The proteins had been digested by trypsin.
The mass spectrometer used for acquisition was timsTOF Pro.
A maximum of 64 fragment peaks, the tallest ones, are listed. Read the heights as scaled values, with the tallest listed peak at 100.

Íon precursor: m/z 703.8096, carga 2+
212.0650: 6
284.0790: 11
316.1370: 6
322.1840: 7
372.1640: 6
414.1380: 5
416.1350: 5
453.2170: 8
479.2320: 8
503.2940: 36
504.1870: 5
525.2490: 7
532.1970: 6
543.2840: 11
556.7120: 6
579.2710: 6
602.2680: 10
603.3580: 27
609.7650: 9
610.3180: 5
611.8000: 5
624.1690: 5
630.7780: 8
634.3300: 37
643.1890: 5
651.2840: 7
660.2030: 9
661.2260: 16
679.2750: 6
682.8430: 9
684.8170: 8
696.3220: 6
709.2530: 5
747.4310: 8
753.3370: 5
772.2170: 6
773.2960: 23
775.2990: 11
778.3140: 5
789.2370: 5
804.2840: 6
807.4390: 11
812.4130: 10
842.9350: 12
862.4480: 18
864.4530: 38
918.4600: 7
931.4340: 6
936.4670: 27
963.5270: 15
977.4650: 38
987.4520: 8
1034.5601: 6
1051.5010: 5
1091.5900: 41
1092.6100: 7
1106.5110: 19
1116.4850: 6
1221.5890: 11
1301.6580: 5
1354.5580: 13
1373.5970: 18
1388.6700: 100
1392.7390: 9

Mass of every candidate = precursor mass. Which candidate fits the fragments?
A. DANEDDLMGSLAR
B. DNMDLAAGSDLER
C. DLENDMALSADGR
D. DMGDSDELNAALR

Choice A (DANEDDLMGSLAR). b and y ions matched in the spectrum: 8 for A, 0 for B, 0 for C and 0 for D.

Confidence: 99%
Peak labels: 503.29 (y5), 634.33 (y6 +M), 747.43 (y7 +L), 862.45 (y8 +D), 977.47 (y9 +D), 1106.51 (y10 +E), 660.20 (b6), 773.30 (b7 +L), 602.27 (y11-17^2), 643.19 (b6-17)
Probably mixed in: WQGAVGGYELIGR (2+), giving 372.16 (b3), 807.44 (y7), 864.45 (y8), 963.53 (y9), 1034.56 (y10), 1091.59 (y11)